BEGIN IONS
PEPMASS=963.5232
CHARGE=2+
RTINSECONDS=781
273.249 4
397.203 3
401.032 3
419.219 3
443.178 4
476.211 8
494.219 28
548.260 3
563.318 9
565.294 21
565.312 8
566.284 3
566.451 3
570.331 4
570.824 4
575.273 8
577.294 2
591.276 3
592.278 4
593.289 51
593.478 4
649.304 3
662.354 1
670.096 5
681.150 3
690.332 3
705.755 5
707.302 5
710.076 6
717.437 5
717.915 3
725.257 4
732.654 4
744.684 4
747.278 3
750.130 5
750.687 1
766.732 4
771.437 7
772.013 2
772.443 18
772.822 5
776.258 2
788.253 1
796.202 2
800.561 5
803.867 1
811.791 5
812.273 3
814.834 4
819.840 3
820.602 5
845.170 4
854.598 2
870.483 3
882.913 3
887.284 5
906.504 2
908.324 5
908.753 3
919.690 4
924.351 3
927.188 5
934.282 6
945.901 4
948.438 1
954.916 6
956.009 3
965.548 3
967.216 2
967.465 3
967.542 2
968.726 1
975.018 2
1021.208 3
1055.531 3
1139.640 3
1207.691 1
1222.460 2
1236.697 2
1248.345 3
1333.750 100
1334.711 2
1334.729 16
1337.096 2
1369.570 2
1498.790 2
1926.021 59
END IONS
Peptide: VSSGYVPPPVATPFVPKPS
Assignment confidence: 0.80
Lower-ranked matches: none of these (confidence 0.20)
Neutral mass: 1925.032 Da
Interpreted peaks: 476.211 [b5-H2O], 494.219 [b5], 563.318 [internal PPPVAT], 565.294 [a6], 570.331 [y11^2], 575.273 [b6-H2O], 593.289 [b6], 771.437 [y7], 870.483 [y17^2], 1139.640 [y11], 1236.697 [y12], 1333.750 [y13], 1498.790 [b15], 1926.021 [parent]

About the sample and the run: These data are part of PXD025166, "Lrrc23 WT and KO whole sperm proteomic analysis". The sample material stems from Mus musculus. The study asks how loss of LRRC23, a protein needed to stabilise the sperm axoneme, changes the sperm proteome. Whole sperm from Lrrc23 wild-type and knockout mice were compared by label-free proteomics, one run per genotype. Sample conditions: material: sperm; genotype: Lrrc23 knockout; extract: urea lysate, trypsin digest. The sample was digested using trypsin. The instrument was timsTOF Pro.